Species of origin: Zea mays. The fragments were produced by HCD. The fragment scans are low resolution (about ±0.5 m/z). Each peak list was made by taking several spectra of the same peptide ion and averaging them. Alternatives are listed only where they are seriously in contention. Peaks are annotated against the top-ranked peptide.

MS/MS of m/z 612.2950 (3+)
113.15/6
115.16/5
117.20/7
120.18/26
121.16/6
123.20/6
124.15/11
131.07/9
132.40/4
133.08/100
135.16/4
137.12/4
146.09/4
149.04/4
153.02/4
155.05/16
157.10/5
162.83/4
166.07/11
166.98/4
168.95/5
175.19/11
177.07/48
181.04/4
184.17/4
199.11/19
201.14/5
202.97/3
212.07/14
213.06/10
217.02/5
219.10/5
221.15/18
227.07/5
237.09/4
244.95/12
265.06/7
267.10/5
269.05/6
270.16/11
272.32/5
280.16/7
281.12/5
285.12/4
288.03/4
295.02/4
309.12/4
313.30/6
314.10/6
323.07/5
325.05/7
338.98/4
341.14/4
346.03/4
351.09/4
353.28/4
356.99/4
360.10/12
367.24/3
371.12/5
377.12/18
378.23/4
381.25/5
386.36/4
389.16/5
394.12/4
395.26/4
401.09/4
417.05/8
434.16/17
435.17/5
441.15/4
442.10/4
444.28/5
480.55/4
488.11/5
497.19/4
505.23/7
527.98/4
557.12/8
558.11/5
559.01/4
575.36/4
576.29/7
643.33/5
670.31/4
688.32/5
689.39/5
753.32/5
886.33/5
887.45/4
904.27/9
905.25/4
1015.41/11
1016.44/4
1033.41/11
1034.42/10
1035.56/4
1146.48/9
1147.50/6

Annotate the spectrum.
166.07,y1
280.16,y2
377.12,y3
434.16,y4
505.23,y5
576.29,y6
689.39,y7
401.09,b4
688.32,b7
904.27,b9
1033.41,b10
1146.48,b11
360.10,y3-NH3
153.02,b2-H2O
557.12,b6-H2O
670.31,b7-H2O
1015.41,b10-H2O
120.18,imm. F
378.23,y3 M+1
435.17,y4 M+1
905.25,b9 M+1
1016.44,b10-H2O M+1

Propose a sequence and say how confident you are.
  IGDDSSLTDEILAAGPNF [0.99]

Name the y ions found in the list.
y1, y2, y3, y4, y5, y6 and y7.